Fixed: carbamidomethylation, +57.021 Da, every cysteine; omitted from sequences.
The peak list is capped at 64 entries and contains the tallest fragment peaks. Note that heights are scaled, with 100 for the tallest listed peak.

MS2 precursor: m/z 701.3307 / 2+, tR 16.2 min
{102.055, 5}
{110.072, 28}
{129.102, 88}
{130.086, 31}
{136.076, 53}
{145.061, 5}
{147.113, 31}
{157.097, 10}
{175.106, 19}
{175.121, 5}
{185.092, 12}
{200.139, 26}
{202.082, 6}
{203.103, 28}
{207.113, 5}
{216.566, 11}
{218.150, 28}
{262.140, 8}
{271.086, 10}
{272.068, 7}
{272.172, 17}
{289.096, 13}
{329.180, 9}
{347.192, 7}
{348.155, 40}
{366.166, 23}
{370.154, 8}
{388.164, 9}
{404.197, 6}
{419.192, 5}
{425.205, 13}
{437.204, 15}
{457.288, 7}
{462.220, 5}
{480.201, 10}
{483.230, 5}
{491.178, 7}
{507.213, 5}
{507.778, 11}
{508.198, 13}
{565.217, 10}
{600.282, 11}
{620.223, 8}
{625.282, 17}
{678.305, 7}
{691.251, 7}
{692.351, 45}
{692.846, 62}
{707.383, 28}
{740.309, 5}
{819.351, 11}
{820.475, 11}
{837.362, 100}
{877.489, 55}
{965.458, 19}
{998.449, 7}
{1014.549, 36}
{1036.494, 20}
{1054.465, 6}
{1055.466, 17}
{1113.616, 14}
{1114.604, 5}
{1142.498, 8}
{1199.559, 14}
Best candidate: TTYAKPDYDEAK
Estimated probability: 99%
Mods: none; Backbone bonds with an ion: 10 of 11; Observed mass: 1400.647 Da
Marked peaks: E immonium = 102.06, y1-H2O = 129.10, y1-NH3 = 130.09, Y immonium = 136.08, y1 = 147.11, a2 = 175.11, b2-H2O = 185.09, y2-H2O = 200.14, b2 = 203.10, y2 = 218.15, y3-H2O = 329.18, y3 = 347.19, b3-H2O = 348.16, b3 = 366.17, b4 = 437.20, y4 = 462.22, y8++ = 483.23, PDYD internal = 491.18, y10++ = 600.28, PDYDE internal = 620.22, y5 = 625.28, y6 = 740.31, y7-H2O = 819.35, y7 = 837.36, y8 = 965.46, y9 = 1036.49, b9 = 1055.47, y10 = 1199.56
Looks chimeric with: QCVHGISYGKPR (2+), giving y1 = 175.12, y2 = 272.17, b2 = 289.10, b3 = 388.16, y4 = 457.29, y6 = 707.38, y8 = 877.49, y9 = 1014.55, y10 = 1113.62

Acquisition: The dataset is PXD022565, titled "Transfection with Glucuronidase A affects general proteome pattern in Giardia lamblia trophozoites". The sample was sourced from Giardia duodenalis assemblage B. Enzymatic digestion was performed using trypsin. Fragment spectra were generated by HCD and measured on Q Exactive HF.